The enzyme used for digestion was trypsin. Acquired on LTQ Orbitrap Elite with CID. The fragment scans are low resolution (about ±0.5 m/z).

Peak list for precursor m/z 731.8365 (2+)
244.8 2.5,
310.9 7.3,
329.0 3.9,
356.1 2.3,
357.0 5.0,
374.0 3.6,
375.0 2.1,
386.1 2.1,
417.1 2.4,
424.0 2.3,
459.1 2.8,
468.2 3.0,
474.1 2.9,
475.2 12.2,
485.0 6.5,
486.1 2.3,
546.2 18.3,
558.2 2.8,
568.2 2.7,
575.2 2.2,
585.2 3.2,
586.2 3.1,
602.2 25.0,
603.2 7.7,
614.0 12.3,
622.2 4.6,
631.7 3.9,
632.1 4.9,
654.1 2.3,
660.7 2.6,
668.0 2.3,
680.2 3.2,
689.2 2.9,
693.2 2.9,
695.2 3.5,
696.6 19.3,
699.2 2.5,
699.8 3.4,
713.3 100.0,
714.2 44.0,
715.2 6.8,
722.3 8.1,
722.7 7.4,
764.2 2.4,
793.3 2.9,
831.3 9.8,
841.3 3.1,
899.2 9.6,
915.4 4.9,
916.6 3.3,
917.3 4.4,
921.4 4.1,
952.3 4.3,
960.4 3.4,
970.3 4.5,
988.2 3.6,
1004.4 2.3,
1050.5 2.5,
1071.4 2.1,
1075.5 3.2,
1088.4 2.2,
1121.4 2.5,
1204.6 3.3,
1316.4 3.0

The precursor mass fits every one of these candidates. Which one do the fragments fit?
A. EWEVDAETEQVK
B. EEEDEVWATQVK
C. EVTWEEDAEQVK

B - EEEDEVWATQVK. Matched b and y ions by option: 3 for A, 12 for B and 5 for C.

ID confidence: 0.99
Assigned peaks: 356.1 -> y3-18, 374.0 -> y3, 475.2 -> y4, 485.0 -> b4-18, 486.1 -> b4-18 isotope, 546.2 -> y5, 614.0 -> b5-18, 632.1 -> b5, 713.3 -> b6-18, 714.2 -> b6-18 isotope, 722.7 -> parent-18^2, 831.3 -> y7, 899.2 -> b7-18, 917.3 -> b7, 960.4 -> y8, 970.3 -> b8-18, 988.2 -> b8, 1075.5 -> y9, 1204.6 -> y10, 1316.4 -> b11